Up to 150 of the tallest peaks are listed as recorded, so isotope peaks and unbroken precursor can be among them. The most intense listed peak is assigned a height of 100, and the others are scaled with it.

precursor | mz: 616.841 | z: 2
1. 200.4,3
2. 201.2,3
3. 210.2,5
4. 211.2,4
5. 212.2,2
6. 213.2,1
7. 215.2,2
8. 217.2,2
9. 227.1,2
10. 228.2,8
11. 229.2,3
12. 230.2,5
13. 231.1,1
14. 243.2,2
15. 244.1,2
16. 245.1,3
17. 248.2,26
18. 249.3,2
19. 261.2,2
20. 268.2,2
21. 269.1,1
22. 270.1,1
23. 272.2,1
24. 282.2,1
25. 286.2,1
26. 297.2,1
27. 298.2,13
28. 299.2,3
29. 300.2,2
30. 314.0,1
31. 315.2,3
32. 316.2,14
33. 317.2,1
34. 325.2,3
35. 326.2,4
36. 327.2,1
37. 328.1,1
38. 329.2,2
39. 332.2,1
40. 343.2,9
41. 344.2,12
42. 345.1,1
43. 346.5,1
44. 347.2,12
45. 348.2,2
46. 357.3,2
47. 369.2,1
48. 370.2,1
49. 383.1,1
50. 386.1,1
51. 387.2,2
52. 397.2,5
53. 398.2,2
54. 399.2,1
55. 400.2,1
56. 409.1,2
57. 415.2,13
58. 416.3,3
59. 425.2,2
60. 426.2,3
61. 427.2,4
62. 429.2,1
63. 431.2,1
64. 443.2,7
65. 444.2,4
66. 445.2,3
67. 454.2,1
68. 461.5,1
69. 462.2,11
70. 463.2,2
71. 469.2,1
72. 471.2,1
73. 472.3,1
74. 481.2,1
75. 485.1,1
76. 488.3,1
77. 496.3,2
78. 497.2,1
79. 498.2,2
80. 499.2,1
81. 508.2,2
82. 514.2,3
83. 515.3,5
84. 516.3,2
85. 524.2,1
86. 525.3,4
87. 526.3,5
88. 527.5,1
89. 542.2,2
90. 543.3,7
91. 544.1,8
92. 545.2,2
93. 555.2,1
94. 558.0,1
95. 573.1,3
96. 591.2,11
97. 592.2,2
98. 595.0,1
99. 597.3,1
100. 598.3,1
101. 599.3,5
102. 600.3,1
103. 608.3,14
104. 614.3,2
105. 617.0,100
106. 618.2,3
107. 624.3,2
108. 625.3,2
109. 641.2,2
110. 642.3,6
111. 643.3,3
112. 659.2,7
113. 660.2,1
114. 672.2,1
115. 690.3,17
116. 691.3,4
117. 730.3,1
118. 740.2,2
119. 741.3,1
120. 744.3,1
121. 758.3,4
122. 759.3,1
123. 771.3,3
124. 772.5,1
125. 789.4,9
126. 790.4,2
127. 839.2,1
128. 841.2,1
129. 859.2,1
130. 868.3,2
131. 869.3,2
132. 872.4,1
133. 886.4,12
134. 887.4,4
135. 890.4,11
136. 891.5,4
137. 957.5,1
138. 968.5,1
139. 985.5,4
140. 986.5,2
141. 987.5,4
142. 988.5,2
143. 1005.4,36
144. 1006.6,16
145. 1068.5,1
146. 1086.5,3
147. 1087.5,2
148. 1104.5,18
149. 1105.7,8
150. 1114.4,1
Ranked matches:
1. KVDTVVEDVTK	0.99
Modifications: none
Molecular formula: C53H93N13O20
Monoisotopic mass: 1231.6660 Da
Intensity explained: 46%
Cleavages seen: 9 of 10
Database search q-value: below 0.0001
Organism: Bacillus subtilis
Peak annotations:
* 1005.4 = y9
* 248.2 = y2
* 1104.5 = y10
* 690.3 = y6
* 1006.6 = y9 isotope
* 347.2 = y3
* 886.4 = b8
* 890.4 = y8
* 591.2 = y5
* 462.2 = y4
* 343.2 = b3
* 789.4 = y7
* 1105.7 = y10 isotope
* 228.2 = b2
* 543.3 = b5
* 642.3 = b6
* 230.2 = y2-H2O
* 210.2 = b2-H2O
* 515.3 = a5
* 526.3 = b5-NH3
* 326.2 = b3-NH3
* 427.2 = b4-NH3
* 691.3 = y6 isotope
* 891.5 = y8 isotope
* 887.4 = b8 isotope
* 525.3 = b5-H2O
* 985.5 = b9
* 987.5 = y9-H2O
* 325.2 = b3-H2O
* 426.2 = b4-H2O
* 643.3 = b6 isotope
* 315.2 = a3
* 463.2 = y4 isotope
* 790.4 = y7 isotope
* 625.3 = b6-NH3
* 988.5 = y9-H2O isotope
* 592.2 = y5 isotope
* 986.5 = b9 isotope
* 869.3 = b8-NH3
* 624.3 = b6-H2O
* 868.3 = b8-H2O
* 1068.5 = b10-H2O
* 872.4 = y8-H2O
* 968.5 = b9-NH3

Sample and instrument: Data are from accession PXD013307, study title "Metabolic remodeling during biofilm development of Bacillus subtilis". Species sampled: Bacillus subtilis subsp. subtilis NCIB 3610 = ATCC 6051 = DSM 10. Protein cleavage by trypsin. The technique used to fragment the peptides was HCD. Fragment m/z values are accurate only to about 0.5.